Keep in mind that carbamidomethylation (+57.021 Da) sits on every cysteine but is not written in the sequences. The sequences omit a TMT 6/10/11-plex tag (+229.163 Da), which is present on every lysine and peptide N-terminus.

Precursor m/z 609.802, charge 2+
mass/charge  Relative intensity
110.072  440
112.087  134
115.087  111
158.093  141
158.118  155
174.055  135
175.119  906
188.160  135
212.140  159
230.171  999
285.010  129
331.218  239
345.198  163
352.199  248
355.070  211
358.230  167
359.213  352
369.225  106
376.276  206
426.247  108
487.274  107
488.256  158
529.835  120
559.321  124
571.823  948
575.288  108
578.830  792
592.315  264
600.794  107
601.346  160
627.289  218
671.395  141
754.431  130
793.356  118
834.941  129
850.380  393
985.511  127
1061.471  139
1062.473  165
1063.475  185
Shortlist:
* EESW(diox)GPPR (prob. 0.90)
Modifications: dioxidation on W4
Chemical formula: C50[13C]4H80N13[15N]O18
Calculated mass: 1217.5880 Da
Intensity explained: 44%
Backbone bonds with an ion: 6 of 7
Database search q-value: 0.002
Precursor neutral mass: 1217.589 Da
Residues whose order the peaks leave open: none
Peak identities:
230.171  whole tag
175.119  y1+
850.380  b5+
359.213  b1+
352.199  y3-NH3+
331.218  a1+
627.289  y5-NH3+
488.256  b2+
158.093  y1-NH3+
112.087  imm. R-NH3
793.356  b4+
426.247  y4+
575.288  b3+
600.794  prec-H2O++
369.225  y3+

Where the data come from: Sample origin: Mus musculus. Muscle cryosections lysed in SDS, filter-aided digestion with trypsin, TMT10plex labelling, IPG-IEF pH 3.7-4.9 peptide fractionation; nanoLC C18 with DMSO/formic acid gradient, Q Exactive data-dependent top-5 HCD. Sample conditions: strain: C57BL/6 background; material: tibialis anterior muscle; health: mixed: healthy and Duchenne muscular dystrophy models; multiplexed genotypes: wild type, mdx, mdx52 (3 mice each); fraction: IEF fraction 43. The protein sample was treated with trypsin for digestion. The instrument was Q Exactive, and the fragmentation method was HCD.